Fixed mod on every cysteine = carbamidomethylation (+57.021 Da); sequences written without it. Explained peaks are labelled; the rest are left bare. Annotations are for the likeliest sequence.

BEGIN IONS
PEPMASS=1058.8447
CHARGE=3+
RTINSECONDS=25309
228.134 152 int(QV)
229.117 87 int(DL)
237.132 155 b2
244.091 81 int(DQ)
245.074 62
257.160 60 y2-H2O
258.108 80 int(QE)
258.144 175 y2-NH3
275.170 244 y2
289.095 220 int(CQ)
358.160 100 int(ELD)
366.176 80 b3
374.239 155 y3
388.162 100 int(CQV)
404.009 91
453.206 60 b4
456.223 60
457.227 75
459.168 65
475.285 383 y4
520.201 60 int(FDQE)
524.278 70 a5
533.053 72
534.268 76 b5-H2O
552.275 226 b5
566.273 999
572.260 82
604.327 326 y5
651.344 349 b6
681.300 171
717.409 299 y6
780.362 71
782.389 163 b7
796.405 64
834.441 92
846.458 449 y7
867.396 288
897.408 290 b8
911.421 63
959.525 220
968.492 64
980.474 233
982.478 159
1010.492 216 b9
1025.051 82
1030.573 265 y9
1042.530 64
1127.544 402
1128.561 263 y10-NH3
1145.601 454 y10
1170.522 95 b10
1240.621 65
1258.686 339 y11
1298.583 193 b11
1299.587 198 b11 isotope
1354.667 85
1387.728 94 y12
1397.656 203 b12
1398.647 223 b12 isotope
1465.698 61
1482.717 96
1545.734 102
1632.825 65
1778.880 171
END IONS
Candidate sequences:
1. VHESVVMDLCQVFDQELDALEIETVQK [secure, 99%]
Elemental formula: C137H220N34O48S2 | Precursor mass error: -4.3 ppm | Intensity explained: 63% | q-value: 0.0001 | Observed mass: 3173.512 Da

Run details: Sample source (organism): Trichoplax sp. H2. Protein digestion was performed with trypsin. Instrument: Q Exactive (fragmentation by HCD).